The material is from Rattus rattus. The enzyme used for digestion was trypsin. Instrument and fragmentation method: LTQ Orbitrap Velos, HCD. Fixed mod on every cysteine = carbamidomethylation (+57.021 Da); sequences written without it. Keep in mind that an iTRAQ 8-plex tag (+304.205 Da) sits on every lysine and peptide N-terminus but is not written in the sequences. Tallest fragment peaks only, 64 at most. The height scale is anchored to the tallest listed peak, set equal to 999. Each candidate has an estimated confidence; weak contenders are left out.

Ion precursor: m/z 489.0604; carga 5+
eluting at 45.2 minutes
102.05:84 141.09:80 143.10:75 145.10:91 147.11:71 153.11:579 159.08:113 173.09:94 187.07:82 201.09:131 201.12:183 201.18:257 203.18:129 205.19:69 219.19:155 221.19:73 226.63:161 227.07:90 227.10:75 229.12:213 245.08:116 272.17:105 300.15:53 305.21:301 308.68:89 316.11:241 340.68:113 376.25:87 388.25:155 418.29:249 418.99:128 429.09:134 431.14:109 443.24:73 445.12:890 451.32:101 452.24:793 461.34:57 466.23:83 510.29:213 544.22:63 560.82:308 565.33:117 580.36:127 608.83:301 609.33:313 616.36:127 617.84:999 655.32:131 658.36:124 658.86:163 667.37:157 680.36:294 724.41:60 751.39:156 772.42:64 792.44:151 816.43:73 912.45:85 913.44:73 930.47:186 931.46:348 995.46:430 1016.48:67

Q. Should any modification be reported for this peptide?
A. Yes, modified as follows: oxidation on M1.

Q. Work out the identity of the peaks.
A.
| m/z | ion |
|---|---|
| 451.32 | y1 |
| 580.36 | y2 |
| 792.44 | y4 |
| 510.29 | y6++ |
| 560.82 | y7++ |
| 617.84 | y8++ |
| 667.37 | y9++ |
| 452.24 | b1 |
| 565.33 | b2 |
| 680.36 | b3 |
| 751.39 | b4 |
| 995.46 | b6 |
| 931.46 | b14++ |
| 608.83 | y8-H2O++ |
| 609.33 | y8-NH3++ |
| 658.36 | y9-H2O++ |
| 658.86 | y9-NH3++ |
| 772.42 | y11-H2O++ |
| 930.47 | y14-NH3++ |
| 616.36 | b3-CH4SO |
| 816.43 | b5-CH4SO |
| 159.08 | int. DA-CO |
| 173.09 | int. TA |
| 187.07 | int. DA |
| 201.09 | int. AE |
| 201.12 | int. LD-CO |
| 227.07 | int. ED-H2O |
| 229.12 | int. LD |
| 245.08 | int. ED |
| 300.15 | int. LDA |
| 316.11 | int. DAE |
| 431.14 | int. DAED |
| 443.24 | int. NTAR |
| 102.05 | E immonium |
| 305.21 | cleaved tag |

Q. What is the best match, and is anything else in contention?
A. M[+15.9949]LDAEDIVNTARPDEK (prob. 99%)

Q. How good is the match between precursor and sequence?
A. Since the calculated m/z is 489.0619, the error works out to -3.0 ppm.

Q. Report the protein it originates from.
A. Alpha-actinin-4 (Actn4, Q9QXQ0, Rattus norvegicus), residues 240 to 255; number of other genes with the same peptide: 1.

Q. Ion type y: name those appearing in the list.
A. y1, y2, y4, y6, y7, y8 and y9.